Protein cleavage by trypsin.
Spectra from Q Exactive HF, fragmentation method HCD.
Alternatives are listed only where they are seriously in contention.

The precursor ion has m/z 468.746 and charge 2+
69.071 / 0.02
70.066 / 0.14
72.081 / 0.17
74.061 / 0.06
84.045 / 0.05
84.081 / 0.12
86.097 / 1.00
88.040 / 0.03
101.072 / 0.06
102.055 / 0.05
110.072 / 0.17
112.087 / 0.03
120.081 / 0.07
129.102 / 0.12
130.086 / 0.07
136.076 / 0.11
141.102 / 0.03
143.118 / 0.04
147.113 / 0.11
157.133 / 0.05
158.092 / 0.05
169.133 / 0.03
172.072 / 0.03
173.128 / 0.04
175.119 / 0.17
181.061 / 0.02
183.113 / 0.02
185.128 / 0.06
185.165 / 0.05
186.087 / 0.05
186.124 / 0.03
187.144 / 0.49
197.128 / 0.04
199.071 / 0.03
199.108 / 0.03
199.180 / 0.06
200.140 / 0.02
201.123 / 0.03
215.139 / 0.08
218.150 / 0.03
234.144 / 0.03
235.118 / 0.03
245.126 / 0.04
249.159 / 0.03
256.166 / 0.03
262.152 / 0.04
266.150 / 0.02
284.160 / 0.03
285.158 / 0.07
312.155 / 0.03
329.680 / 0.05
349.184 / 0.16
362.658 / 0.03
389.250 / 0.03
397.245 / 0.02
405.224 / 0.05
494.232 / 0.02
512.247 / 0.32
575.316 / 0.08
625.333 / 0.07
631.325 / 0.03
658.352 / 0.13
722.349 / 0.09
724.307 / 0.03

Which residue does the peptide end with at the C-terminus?
R, arginine.

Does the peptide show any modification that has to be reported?
Yes, record oxidation on M3.

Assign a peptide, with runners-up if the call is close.
1. TLM[Oxidation]GELTR	95%

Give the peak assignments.
- 74.061: a1
- 84.045: imm. E-H2O
- 86.097: imm. L/I
- 102.055: imm. E
- 112.087: imm. R-NH3
- 158.092: y1-NH3
- 175.119: y1
- 187.144: a2
- 197.128: b2-H2O
- 215.139: b2
- 389.250: y3
- 575.316: y5
- 658.352: y6-CH4SO
- 722.349: y6

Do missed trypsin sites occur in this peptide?
No site was missed.

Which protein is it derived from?
Probable NADH dehydrogenase [ubiquinone] iron-sulfur protein 2, mitochondrial (gas-1, Q93873, Caenorhabditis elegans), residues 191 to 198.